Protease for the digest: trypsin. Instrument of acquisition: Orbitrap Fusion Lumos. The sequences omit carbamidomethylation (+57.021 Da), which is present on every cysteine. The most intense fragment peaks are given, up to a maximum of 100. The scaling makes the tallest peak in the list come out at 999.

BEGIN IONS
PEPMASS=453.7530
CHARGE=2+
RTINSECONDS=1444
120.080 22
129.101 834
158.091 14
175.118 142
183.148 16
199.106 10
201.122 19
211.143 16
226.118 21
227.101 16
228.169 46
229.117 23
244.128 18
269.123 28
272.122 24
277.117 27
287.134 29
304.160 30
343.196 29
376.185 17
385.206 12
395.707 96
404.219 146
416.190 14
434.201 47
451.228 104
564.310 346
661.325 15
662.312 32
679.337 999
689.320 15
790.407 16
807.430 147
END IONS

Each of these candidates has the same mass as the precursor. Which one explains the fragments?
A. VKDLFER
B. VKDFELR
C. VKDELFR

A, i.e. VKDLFER.

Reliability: firm
Peak labels:
120.08	imm. F
158.09	y1-NH3
175.12	y1
201.12	DL-CO internal
211.14	b2-NH3
228.17	b2
229.12	DL internal
244.13	KD internal
277.12	FE internal
287.13	y2-NH3
304.16	y2
343.20	b3
376.19	DLF internal
395.71	y6-NH3²⁺
404.22	y6²⁺
434.20	y3-NH3
451.23	y3
564.31	y4
661.33	y5-H2O
662.31	y5-NH3
679.34	y5
790.41	y6-NH3
807.43	y6